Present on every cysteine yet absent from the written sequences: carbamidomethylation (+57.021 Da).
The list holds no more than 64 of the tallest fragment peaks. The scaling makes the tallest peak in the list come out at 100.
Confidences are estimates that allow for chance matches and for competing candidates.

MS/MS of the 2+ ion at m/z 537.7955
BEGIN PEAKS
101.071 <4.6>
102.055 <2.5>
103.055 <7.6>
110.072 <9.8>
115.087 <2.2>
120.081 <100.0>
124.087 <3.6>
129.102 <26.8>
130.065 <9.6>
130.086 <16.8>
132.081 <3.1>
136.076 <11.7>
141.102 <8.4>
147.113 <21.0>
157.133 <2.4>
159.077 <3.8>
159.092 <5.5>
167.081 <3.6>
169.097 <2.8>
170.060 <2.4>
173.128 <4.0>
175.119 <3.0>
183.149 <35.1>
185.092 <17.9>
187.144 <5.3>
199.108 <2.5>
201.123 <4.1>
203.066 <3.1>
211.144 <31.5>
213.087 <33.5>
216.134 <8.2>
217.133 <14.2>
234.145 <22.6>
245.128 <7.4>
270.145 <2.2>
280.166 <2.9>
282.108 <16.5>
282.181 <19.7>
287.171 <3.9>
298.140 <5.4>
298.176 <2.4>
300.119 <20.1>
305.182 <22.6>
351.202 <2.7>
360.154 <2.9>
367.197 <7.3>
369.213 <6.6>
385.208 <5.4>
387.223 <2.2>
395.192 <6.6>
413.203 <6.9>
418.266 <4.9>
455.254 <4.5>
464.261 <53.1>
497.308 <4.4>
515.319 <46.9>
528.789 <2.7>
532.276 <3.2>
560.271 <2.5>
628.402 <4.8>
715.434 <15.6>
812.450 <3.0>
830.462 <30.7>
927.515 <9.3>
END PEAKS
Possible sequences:
1) FPDSLPLASK (confident, 99%)
Modified residues: none; Theoretical neutral mass: 1073.5757 Da; Matched intensity: 84%; Bonds covered: 9 of 9; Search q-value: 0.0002; Source protein: DnaJ homolog subfamily B member 13 (Bma-dnj-13, A0A0J9XYB9); Residues: 315-324; Taxon: Brugia malayi; Observed mass: 1073.576 Da; Order not shown by the fragments: none
Assignments:
120.081	immonium F
129.102	y1-H2O
130.086	y1-NH3
147.113	y1
159.077	internal AS
173.128	internal SL-CO
183.149	internal LP-CO
185.092	internal PD-CO
201.123	internal SL
203.066	internal DS
211.144	internal LP
213.087	internal PD
216.134	y2-H2O
217.133	a2
234.145	y2
245.128	b2
280.166	internal SLP-H2O
282.108	internal PDS-H2O
282.181	internal PLA
287.171	y3-H2O
298.176	internal SLP
300.119	internal PDS
305.182	y3
360.154	b3
369.213	internal PLAS
413.203	internal PDSL
418.266	y4
455.254	y9-H2O²⁺
464.261	y9²⁺
497.308	y5-H2O
515.319	y5
528.789	precursor-H2O²⁺
532.276	a5
560.271	b5
628.402	y6
715.434	y7
812.450	y8-H2O
830.462	y8
927.515	y9

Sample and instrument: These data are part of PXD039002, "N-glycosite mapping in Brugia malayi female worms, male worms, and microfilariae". The sample is from Brugia malayi. Sample details: material: microfilariae; time: microfilariae; treatment: PNGase F deglycosylation in 18O water; extract: total tryptic peptides (no enrichment). Protease used: trypsin. The instrument was Q Exactive, and the fragmentation method was HCD.